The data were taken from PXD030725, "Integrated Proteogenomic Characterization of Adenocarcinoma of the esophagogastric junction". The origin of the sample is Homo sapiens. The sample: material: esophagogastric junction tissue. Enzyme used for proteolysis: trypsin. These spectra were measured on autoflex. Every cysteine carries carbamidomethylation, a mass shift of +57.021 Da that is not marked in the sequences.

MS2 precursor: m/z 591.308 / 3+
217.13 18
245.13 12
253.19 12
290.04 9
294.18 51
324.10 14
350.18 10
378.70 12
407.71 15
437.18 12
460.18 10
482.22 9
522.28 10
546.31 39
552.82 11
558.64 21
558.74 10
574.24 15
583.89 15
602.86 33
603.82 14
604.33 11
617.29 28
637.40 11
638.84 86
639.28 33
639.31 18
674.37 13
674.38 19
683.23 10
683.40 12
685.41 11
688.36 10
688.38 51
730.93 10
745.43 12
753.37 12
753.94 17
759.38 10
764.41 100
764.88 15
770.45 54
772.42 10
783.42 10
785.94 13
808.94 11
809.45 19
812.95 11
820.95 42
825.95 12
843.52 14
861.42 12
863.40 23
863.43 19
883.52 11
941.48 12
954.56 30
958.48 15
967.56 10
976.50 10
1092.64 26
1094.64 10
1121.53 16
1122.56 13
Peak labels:
y2	294.18
y5	683.40
y6	770.45
y7	883.52
y8	954.56
y9++	546.31
y10++	602.86
y12++	764.41
y13++	820.95
b2	245.13
y11-NH3++	674.37
internal CIHA	482.22
internal YCIH	574.24
Assignment: MIYCIHALSLYLFK [99%]
Chemical formula: C85H130N18O19S2
Theoretical neutral mass: 1770.9201 Da
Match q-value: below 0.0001
From protein: Ras GTPase-activating-like protein IQGAP2 (IQGAP2, Q13576)
Location: 145-158
Order not fixed by the main ion series: Y3-C4, L10-L12, F13-K14